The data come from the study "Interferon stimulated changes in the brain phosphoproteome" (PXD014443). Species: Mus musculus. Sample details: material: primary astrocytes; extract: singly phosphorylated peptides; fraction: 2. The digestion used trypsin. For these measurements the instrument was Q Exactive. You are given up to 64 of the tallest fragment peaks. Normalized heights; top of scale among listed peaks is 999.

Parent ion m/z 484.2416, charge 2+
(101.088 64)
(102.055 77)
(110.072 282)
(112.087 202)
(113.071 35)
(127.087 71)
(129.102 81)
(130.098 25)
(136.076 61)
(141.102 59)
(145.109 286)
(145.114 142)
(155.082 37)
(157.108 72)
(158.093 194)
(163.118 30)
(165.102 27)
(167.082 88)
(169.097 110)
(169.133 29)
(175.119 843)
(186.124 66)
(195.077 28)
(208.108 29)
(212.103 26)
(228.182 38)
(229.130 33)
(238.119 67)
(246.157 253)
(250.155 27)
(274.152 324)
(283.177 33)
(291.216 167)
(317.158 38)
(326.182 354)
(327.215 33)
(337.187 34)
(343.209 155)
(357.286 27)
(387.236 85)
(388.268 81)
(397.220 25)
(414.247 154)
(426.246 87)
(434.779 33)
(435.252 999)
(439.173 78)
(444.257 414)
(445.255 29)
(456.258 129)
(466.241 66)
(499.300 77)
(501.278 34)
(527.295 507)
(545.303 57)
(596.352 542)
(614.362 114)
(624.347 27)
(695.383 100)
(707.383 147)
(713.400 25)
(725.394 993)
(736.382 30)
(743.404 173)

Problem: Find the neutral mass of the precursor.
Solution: (m/z − 1.00728) × 2 = 966.469 Da.

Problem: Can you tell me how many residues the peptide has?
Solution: Residues: 7.

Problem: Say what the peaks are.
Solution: {"y1+": 175.12, "y2+": 246.16, "y3+": 343.21, "y4+": 414.25, "b1+": 274.15, "b2+": 387.24, "y1-H2O+": 157.11, "y1-NH3+": 158.09, "y2-NH3+": 229.13, "y3-NH3+": 326.18, "y4-NH3+": 397.22, "y6-H3PO4+": 596.35, "b3-H3PO4+": 456.26, "b4-H3PO4+": 527.30, "b5-H3PO4+": 624.35, "b6-H3PO4+": 695.38, "parent-H3PO4++": 435.25, "int(AP-CO)": 141.10, "int(AP)": 169.10, "Imm-E": 102.06, "Imm-R-NH3": 112.09, "whole tag": 145.11}

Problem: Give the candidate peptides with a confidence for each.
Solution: {"(+144.10)-ELS(+79.97)APAR": 0.99}

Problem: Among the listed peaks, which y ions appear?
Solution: y1, y2, y3 and y4.

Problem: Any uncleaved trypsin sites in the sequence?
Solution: No missed cleavages.